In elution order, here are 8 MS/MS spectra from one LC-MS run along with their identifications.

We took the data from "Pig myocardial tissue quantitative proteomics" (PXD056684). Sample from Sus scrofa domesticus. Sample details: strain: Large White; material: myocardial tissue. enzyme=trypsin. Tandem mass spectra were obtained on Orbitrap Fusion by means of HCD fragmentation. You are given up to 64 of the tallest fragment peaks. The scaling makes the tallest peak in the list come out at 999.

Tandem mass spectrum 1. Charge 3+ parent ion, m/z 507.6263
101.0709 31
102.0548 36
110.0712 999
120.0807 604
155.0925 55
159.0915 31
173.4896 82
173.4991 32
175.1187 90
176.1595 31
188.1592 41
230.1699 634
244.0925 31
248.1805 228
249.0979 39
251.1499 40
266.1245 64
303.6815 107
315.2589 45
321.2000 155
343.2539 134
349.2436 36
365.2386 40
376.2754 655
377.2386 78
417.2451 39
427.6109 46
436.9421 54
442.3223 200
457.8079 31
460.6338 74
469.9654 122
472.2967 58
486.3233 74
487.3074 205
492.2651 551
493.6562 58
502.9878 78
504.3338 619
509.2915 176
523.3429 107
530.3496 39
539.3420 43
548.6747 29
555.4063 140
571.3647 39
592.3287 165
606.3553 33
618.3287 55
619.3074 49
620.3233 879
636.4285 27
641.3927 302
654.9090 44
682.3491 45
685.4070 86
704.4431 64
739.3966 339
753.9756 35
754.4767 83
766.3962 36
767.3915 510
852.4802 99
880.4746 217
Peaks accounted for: imm(Q) (101.0709) | imm(H) (110.0712) | imm(F) (120.0807) | cleaved tag (230.1699) | internal-DQ (244.0925) | internal-LH (251.1499) | internal-HQ (266.1245) | y3(2+) (321.2000) | a1 (349.2436) | y1 (376.2754) | b1 (377.2386) | y2-18 (486.3233) | y2-17 (487.3074) | b2 (492.2651) | y2 (504.3338) | a3 (592.3287) | b3 (620.3233) | y3 (641.3927) | a4 (739.3966) | y4 (754.4767) | b4 (767.3915) | a5 (852.4802) | b5 (880.4746)
Interpretation: [TMT6plex]-FDQFLHQK[TMT6plex]
Match confidence: 99%
Modified residues: a TMT 6/10/11-plex tag on the N-terminus and a TMT 6/10/11-plex tag on K8
Calculated mass: 1519.8553 Da
Neutral mass: 1519.857 Da

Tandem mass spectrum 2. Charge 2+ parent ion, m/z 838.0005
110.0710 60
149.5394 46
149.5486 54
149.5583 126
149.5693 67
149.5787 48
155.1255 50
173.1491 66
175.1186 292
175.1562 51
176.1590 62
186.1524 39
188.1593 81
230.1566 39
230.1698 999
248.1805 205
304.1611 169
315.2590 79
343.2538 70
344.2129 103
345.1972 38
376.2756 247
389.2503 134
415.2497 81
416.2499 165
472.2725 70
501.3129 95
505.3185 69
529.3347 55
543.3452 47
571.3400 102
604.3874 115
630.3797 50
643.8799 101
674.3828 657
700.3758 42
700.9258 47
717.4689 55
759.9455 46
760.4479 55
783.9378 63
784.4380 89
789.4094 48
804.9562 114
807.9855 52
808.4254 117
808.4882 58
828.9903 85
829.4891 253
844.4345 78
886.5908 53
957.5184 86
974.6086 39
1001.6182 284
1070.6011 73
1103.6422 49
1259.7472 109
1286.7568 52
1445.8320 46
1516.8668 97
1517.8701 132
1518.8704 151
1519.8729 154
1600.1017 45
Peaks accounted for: y1 (175.1186) | cleaved tag (230.1698) | y3 (389.2503) | b1 (416.2499) | b2 (529.3347) | y9(2+) (630.3797) | b7(2+) (643.8799) | y6 (674.3828) | y7 (789.4094) | prec-18(2+) (828.9903) | prec-17(2+) (829.4891) | b3 (886.5908) | b4 (1001.6182) | y9 (1259.7472) | b7 (1286.7568)
Interpretation: [TMT6plex]-WLK[TMT6plex]DGVELTR
Match confidence: 99%
Modified residues: a TMT 6/10/11-plex tag on the N-terminus and a TMT 6/10/11-plex tag on K3
Calculated mass: 1673.9870 Da
Neutral mass: 1673.986 Da
Probable co-eluting peptide: [TMT6plex]-NAGVEGSLIVEK[TMT6plex] (2+, m/z 837.49): y1 (376.2756) | b2 (415.2497) | b3 (472.2725) | y2 (505.3185) | b4 (571.3400) | y3 (604.3874) | y4 (717.4689) | b7 (844.4345) | b8 (957.5184) | y7 (974.6086) | b9 (1070.6011)

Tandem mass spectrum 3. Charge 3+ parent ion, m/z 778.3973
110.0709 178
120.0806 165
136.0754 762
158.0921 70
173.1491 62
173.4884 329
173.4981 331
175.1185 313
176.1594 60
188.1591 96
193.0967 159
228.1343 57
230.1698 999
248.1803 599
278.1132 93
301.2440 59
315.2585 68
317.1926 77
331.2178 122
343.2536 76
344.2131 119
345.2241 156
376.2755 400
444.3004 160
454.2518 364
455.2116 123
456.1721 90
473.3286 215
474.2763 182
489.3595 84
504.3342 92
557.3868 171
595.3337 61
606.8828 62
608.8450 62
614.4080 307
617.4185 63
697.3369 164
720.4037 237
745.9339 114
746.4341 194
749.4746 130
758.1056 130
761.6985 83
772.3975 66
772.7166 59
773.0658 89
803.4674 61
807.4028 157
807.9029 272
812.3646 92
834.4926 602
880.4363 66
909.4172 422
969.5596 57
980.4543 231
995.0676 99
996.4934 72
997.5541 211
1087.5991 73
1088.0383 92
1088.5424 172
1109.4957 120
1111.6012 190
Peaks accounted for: imm(H) (110.0709) | imm(Y) (136.0754) | y1-17 (158.0921) | y1 (175.1185) | internal-NL (228.1343) | cleaved tag (230.1698) | internal-YN (278.1132) | y3 (317.1926) | b1 (331.2178) | b2 (444.3004) | y4 (454.2518) | y8(2+) (455.2116) | internal-PDQD (456.1721) | b3 (557.3868) | b4 (614.4080) | y6 (697.3369) | prec-18(3+) (772.3975) | prec-17(3+) (772.7166) | y7 (812.3646) | b6 (834.4926) | y8 (909.4172) | a7 (969.5596) | y9 (980.4543) | b7 (997.5541) | y10 (1109.4957) | b8 (1111.6012)
Interpretation: [TMT6plex]-TLLGYGYNLEAPDQDHAAR
Match confidence: 99%
Modified residues: a TMT 6/10/11-plex tag on the N-terminus
Calculated mass: 2332.1651 Da
Neutral mass: 2332.170 Da

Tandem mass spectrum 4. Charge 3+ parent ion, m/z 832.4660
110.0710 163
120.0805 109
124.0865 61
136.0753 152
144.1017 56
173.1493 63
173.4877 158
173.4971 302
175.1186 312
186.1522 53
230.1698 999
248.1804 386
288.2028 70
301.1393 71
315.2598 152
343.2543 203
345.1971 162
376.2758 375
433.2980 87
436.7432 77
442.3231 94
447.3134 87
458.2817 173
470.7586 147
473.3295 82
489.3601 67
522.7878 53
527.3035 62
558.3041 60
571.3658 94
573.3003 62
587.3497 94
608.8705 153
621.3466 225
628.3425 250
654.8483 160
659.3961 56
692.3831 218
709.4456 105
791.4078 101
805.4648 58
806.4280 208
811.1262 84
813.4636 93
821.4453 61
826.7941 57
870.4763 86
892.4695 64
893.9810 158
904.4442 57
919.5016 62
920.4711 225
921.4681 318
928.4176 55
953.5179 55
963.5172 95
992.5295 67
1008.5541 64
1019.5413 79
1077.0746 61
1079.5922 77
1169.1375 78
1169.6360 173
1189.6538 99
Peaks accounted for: imm(Y) (136.0753) | cleaved tag (230.1698) | a1 (315.2598) | b1 (343.2543) | y1 (376.2758) | y2 (433.2980) | b2 (442.3231) | b3 (571.3658) | y4 (709.4456) | y10(2+) (813.4636) | prec-17(3+) (826.7941) | b6 (870.4763) | b12(2+) (893.9810) | y12(2+) (919.5016) | y6 (953.5179) | y15(2+) (1077.0746)
Interpretation: [TMT6plex]-IVESPDISK[TMT6plex]DEDYLGK[TMT6plex]
Match confidence: 99%
Modified residues: a TMT 6/10/11-plex tag on the N-terminus, a TMT 6/10/11-plex tag on K9 and a TMT 6/10/11-plex tag on K16
Calculated mass: 2494.3775 Da
Neutral mass: 2494.376 Da

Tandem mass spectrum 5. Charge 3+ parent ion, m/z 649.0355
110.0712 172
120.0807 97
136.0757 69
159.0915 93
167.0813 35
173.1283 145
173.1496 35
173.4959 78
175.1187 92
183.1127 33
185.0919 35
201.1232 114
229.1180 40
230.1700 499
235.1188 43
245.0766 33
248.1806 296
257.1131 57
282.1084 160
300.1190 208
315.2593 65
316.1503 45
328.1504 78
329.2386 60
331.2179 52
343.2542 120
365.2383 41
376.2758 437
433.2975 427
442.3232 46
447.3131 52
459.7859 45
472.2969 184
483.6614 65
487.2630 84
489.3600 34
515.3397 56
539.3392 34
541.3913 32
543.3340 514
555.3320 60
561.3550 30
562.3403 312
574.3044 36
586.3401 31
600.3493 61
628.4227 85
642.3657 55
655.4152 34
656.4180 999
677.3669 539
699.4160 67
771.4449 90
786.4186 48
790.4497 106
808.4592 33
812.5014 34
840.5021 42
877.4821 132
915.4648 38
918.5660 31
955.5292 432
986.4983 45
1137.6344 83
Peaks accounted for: internal-PS-18 (167.0813) | internal-IS-28 (173.1283) | internal-IS-18 (183.1127) | internal-PS (185.0919) | internal-IS (201.1232) | internal-DI (229.1180) | cleaved tag (230.1700) | internal-DE (245.0766) | internal-PSD-18 (282.1084) | internal-PSD (300.1190) | a1 (315.2593) | internal-SDI (316.1503) | b1 (343.2542) | y1 (376.2758) | y2 (433.2975) | b2 (472.2969) | a3 (515.3397) | b3 (543.3340) | y3 (562.3403) | a4 (628.4227) | b4 (656.4180) | y4 (677.3669) | y5 (790.4497) | b6 (840.5021) | y6 (877.4821) | b7 (955.5292) | b9-18 (1137.6344)
Interpretation: [TMT6plex]-IEALPSDISIDEGK[TMT6plex]
Match confidence: 99%
Modified residues: a TMT 6/10/11-plex tag on the N-terminus and a TMT 6/10/11-plex tag on K14
Calculated mass: 1944.0821 Da
Neutral mass: 1944.085 Da
Probable co-eluting peptide: [TMT6plex]-LVVDDTC[Carbamidomethyl]TLVIPQSR (3+, m/z 649.03): y1 (175.1187) | b2 (442.3232) | y4 (487.2630) | b3 (541.3913) | y5 (600.3493) | y6 (699.4160) | b5 (771.4449) | y7 (812.5014)

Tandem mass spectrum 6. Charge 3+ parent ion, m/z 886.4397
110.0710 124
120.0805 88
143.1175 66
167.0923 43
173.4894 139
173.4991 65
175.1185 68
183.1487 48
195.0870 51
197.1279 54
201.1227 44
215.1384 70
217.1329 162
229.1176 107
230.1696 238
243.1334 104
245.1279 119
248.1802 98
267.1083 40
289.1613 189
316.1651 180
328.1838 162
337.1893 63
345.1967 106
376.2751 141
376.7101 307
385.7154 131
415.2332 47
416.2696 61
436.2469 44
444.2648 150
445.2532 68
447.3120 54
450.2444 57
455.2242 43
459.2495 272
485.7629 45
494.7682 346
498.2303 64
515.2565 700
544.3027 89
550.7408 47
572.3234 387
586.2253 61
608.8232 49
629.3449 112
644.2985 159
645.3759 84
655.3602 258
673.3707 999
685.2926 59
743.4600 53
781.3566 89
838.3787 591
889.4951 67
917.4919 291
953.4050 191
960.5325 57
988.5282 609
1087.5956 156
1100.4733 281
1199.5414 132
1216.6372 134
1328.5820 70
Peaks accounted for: imm(H) (110.0710) | imm(F) (120.0805) | internal-GH-28 (167.0923) | y1 (175.1185) | internal-GH (195.0870) | internal-VE-28 (201.1227) | internal-EL-28 (215.1384) | internal-PF-28 (217.1329) | internal-VE (229.1176) | cleaved tag (230.1696) | internal-EL (243.1334) | internal-PF (245.1279) | internal-HE (267.1083) | y3 (289.1613) | internal-PFA (316.1651) | b1 (345.1967) | internal-PFAV (415.2332) | a2 (416.2696) | b2 (444.2648) | y5-17 (498.2303) | y5 (515.2565) | y10(2+) (550.7408) | b3 (572.3234) | y6 (644.2985) | a4 (645.3759) | b4-18 (655.3602) | b4 (673.3707) | y7 (781.3566) | y8 (838.3787) | a6 (889.4951) | b6 (917.4919) | y9 (953.4050) | a7 (960.5325) | b7 (988.5282) | b8 (1087.5956) | y10 (1100.4733) | y11 (1199.5414) | b9 (1216.6372) | y12 (1328.5820)
Interpretation: [TMT6plex]-DVQTPFAVELEVFDGHEPEGGR
Match confidence: 99%
Modified residues: a TMT 6/10/11-plex tag on the N-terminus
Calculated mass: 2656.2972 Da
Neutral mass: 2656.297 Da

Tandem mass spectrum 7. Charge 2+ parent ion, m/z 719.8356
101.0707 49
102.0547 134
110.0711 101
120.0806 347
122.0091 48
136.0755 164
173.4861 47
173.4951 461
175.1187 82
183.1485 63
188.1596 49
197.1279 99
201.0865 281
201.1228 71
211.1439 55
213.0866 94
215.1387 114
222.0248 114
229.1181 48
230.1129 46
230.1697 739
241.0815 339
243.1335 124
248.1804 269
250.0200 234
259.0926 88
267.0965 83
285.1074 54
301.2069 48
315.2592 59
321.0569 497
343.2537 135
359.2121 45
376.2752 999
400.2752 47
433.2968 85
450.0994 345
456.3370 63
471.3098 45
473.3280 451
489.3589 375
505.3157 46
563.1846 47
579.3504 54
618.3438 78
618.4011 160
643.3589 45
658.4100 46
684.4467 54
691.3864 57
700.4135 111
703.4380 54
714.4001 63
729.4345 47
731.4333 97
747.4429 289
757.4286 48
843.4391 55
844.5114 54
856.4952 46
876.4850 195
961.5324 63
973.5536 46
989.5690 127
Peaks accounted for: imm(E) (102.0547) | cleaved tag (230.1697) | y1 (376.2752) | y2 (489.3589) | b4 (563.1846) | y3 (618.4011) | y4-18 (729.4345) | y4 (747.4429) | y5 (876.4850)
Interpretation: [Acetyl]-MEEMEEELK[TMT6plex]
Match confidence: 99%
Modified residues: acetylation on the N-terminus and a TMT 6/10/11-plex tag on K9
Calculated mass: 1437.6570 Da
Protein match: E3 ubiquitin-protein ligase TRIM9 (TRIM9, A0A8D0PV30)
Protein's organism: Sus scrofa
Neutral mass: 1437.657 Da

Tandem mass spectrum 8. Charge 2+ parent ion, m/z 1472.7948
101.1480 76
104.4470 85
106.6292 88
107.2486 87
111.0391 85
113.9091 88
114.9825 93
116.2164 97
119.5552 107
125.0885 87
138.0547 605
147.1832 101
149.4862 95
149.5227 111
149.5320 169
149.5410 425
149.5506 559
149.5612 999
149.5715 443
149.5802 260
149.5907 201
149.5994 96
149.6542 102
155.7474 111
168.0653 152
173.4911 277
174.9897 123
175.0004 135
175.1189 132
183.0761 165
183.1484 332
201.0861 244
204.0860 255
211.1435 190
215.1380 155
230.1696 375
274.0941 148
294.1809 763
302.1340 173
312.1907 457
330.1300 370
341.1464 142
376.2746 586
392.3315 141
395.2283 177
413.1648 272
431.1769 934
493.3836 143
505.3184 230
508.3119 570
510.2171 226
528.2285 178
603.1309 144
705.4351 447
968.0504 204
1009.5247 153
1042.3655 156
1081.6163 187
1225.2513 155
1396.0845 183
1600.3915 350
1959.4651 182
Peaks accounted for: b2-18 (183.0761) | b2 (201.0861) | cleaved tag (230.1696) | internal-TPI-18 (294.1809) | a3 (302.1340) | internal-TPI (312.1907) | b3 (330.1300) | internal-PQD (341.1464) | y1 (376.2746) | b4-18 (413.1648) | b4 (431.1769) | y2 (505.3184) | b5-18 (510.2171) | b5 (528.2285) | y4 (705.4351) | y7 (1081.6163)
Interpretation: [Acetyl]-SAETPITLTINPQDLQVQTFTVEK[TMT6plex]
Match confidence: 90%
Modified residues: acetylation on the N-terminus and a TMT 6/10/11-plex tag on K24
Calculated mass: 2943.5644 Da
Neutral mass: 2943.575 Da